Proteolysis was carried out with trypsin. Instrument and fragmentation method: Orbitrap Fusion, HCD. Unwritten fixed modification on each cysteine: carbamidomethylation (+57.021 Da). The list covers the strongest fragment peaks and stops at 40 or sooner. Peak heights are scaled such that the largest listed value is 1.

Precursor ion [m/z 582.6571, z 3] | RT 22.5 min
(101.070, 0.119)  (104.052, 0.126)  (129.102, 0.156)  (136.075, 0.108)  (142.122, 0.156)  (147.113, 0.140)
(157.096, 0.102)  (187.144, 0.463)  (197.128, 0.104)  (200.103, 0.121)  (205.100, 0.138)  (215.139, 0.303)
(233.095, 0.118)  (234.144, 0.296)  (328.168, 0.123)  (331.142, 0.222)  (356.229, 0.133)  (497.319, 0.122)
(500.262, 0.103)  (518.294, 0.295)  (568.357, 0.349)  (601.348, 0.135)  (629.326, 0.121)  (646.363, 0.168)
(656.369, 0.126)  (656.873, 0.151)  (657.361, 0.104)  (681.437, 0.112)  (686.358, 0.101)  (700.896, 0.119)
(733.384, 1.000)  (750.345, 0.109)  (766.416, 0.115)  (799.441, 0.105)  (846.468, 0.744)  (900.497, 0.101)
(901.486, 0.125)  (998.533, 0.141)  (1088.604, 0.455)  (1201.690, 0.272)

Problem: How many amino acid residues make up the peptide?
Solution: Length: 15 residues.

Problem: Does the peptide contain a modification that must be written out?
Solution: Yes; a diglycine remnant of ubiquitin on K7.

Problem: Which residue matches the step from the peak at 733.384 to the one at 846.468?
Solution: Delta = 113.084; match: leucine or isoleucine (L/I) (residue mass 113.084).

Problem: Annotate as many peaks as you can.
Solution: 147.113 [y1 +K], 234.144 [y2 +S], 518.294 [y5 +GNI], 733.384 [y7 +SQ], 846.468 [y8 +I], 1088.604 [y9 +K(+114.04)], 1201.690 [y10 +L], 601.348 [y10 2+], 700.896 [y12 2+ +AQ], 766.416 [y13 2+ +M], 215.139 [b2 +LT], 900.497 [b7], 129.102 [y1-H2O], 629.326 [y6-NH3], 656.369 [y11-H2O 2+], 197.128 [b2-H2O], 328.168 [b3-H2O], 187.144 [a2], 200.103 [internal-AQ], 205.100 [internal-TM-CO], 233.095 [internal-TM], 331.142 [internal-MAQ], 356.229 [internal-LK(+114.04)], 101.070 [imm Q], 104.052 [imm M], 656.873 [y11-H2O 2+ 13C]

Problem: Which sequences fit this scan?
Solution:
1. LTMAQLK(+114.04)ISQGNISK - very strong

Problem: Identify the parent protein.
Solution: Signal recognition particle subunit SRP72 (Srp72, F8VQC1), residues 377 to 391.

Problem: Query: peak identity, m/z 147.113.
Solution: The peak at m/z 147.113 belongs to y1, i.e. the last residue (K), charge 1+.

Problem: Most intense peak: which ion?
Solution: The m/z 733.384 peak is y7, meaning the last 7 residues (SQGNISK), charge 1+.